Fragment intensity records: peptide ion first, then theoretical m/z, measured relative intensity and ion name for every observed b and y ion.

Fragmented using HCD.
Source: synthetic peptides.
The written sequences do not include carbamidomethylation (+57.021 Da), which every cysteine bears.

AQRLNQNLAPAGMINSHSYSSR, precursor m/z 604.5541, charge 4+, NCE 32
175.119	7	y_1
200.103	4	b_2
262.151	3	y_2
349.183	7	y_3
356.198	10	b_6(2+)
356.204	10	b_3
368.672	3	y_6(2+)
413.220	23	b_7(2+)
469.210	4	y_8(2+)
469.288	3	b_4
469.554	29	y_13(3+)
469.762	18	b_8(2+)
512.246	5	y_4
525.752	10	y_9(2+)
583.331	10	b_5
591.272	5	y_10(2+)
599.278	19	y_5
619.783	28	y_11(2+)
655.301	25	y_12(2+)
703.828	100	y_13(2+)
711.390	12	b_6
736.337	10	y_6
739.346	15	y_14(2+)
823.369	15	y_7
825.433	30	b_7
937.412	25	y_8
1009.554	19	b_9
1050.496	15	y_9
1238.558	7	y_11
1309.595	5	y_12

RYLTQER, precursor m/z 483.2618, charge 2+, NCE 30
175.119	100	y_1
320.172	4	b_2
433.256	17	b_3
533.268	11	y_4
534.303	15	b_4
646.352	29	y_5
662.362	24	b_5
791.405	51	b_6
809.415	68	y_6

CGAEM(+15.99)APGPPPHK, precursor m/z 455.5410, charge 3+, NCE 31
147.113	14	y_1
218.059	12	b_2
284.172	14	y_2
288.169	28	y_5(2+)
289.096	25	b_3
316.679	2	y_6(2+)
365.206	56	y_7(2+)
381.224	25	y_3
418.139	60	b_4
474.242	1	y_9(2+)
478.277	73	y_4
565.174	47	b_5
575.330	81	y_5
602.793	2	y_12(2+)
632.352	65	y_6
636.212	32	b_6
729.404	100	y_7
790.286	10	b_8
800.441	7	y_8